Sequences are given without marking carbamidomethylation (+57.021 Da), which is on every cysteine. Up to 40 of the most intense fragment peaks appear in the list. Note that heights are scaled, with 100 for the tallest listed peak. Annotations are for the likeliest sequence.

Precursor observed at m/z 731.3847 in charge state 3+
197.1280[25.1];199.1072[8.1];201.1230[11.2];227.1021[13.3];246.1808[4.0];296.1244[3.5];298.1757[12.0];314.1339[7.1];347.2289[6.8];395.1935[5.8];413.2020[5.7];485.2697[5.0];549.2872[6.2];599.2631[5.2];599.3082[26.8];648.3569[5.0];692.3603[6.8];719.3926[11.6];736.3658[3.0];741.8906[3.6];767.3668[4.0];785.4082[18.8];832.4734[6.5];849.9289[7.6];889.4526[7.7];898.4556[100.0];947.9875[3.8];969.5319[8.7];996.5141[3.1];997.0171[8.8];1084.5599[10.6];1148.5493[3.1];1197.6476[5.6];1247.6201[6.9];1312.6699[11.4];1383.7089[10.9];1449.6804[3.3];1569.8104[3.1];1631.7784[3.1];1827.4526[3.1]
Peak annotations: 246.18 = y2; 347.23 = y3; 549.29 = y5; 648.36 = y6; 719.39 = y7; 832.47 = y8; 969.53 = y9; 485.27 = y9²⁺; 1084.56 = y10; 1197.65 = y11; 1312.67 = y12; 1383.71 = y13; 692.36 = y13²⁺; 741.89 = y14²⁺; 1569.81 = y15; 785.41 = y15²⁺; 849.93 = y16²⁺; 898.46 = y17²⁺; 947.99 = y18²⁺; 996.51 = y19²⁺; 201.12 = b2; 298.18 = b3; 889.45 = y17-H2O²⁺; 197.13 = internal PV; 199.11 = internal PE-CO; 227.10 = internal PE; 296.12 = internal PES-H2O; 314.13 = internal PES; 413.20 = internal VPES; 599.26 = internal PESVAD
Proposed sequence: SLPVPESVADIDHLAVSDTVK
Assignment confidence: secure
PTMs: none; Molecular formula: C96H158N24O34; Theoretical neutral mass: 2191.1372 Da; Precursor error: -2.3 ppm; Matched intensity: 83%; Cleavages seen: 17 of 20; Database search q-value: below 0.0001; Protein match: Transmembrane protein (CTHT_0012080, G0S123)

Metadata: Sample organism: Thermochaetoides thermophila. The sample: material: purified mitochondrial complex I. The digest was prepared with trypsin. Which instrument and fragmentation? Orbitrap Fusion Lumos and HCD.